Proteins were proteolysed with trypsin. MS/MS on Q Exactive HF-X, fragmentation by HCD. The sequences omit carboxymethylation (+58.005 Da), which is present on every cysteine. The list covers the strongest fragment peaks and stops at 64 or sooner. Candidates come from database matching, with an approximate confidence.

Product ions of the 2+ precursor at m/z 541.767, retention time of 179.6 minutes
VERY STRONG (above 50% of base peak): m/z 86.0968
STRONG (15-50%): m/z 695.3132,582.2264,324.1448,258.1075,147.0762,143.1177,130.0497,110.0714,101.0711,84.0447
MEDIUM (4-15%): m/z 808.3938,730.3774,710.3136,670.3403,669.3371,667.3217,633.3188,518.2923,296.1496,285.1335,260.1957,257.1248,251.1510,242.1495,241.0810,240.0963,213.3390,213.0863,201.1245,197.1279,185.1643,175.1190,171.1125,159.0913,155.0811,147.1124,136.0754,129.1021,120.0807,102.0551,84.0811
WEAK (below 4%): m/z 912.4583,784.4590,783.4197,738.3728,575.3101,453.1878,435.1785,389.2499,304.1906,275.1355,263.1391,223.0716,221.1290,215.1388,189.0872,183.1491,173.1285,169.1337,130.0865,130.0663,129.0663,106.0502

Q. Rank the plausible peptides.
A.
* HWEEILQQ [0.99]

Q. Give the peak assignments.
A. 86.10 Imm-L/I, 110.07 Imm-H, 147.08 y1, 130.05 y1-NH3, 84.04 Imm-E-H2O, 695.31 b5, 101.07 Imm-Q, 324.14 b2, 258.11 y2-NH3, 582.23 b4, 159.09 Imm-W, 257.12 y2-H2O, 102.06 Imm-E, 242.15 internal LQ, 667.32 a5, 296.15 a2, 808.39 b6, 435.18 b3-H2O, 129.07 y1-H2O, 453.19 b3, 275.14 y2

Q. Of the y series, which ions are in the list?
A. y1 and y2.

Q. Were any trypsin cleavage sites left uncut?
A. It has none.

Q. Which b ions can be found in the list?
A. b2, b3, b4, b5 and b6.

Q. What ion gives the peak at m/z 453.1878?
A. What appears at m/z 453.1878 is b3, namely the first 3 residues (HWE), charge 1+.